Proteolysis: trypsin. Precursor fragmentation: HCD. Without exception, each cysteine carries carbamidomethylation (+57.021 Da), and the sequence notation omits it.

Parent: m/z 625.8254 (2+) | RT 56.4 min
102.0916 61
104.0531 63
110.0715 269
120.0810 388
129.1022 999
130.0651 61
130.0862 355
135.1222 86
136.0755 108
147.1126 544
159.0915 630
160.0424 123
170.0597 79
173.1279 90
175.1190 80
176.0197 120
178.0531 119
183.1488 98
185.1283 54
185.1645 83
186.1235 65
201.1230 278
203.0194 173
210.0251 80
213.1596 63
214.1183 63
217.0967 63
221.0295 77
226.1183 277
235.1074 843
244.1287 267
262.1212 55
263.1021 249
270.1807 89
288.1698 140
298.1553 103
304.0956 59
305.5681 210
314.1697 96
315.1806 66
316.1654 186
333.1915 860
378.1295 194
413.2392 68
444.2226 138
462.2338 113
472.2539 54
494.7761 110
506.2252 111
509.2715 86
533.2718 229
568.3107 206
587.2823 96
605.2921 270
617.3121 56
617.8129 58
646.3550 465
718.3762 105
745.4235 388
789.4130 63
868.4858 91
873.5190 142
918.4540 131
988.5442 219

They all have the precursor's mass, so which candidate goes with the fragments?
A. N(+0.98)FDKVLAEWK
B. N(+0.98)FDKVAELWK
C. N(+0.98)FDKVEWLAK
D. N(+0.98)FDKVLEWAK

Which one? A, N(+0.98)FDKVLAEWK. Matches (b and y ions) = 17 for A, 13 for B, 11 for C and 13 for D.

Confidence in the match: 99%
Explained peaks:
immonium F 120.0810
y1-H2O 129.1022
y1-NH3 130.0862
y1 147.1126
immonium W 159.0915
internal-LA 185.1283
internal-VL-CO 185.1645
internal-VL 213.1596
a2 235.1074
internal-DK 244.1287
b2 263.1021
internal-LAE 314.1697
y2-H2O 315.1806
y2-NH3 316.1654
y2 333.1915
b3 378.1295
internal-VLAE 413.2392
y3-H2O 444.2226
y3 462.2338
y8++ 494.7761
b4 506.2252
y4 533.2718
y9++ 568.3107
b5-H2O 587.2823
b5 605.2921
parent-NH3++ 617.3121
parent-NH3++ M+1 617.8129
y5 646.3550
b6 718.3762
y6 745.4235
b7 789.4130
y7 873.5190
b8 918.4540
y8 988.5442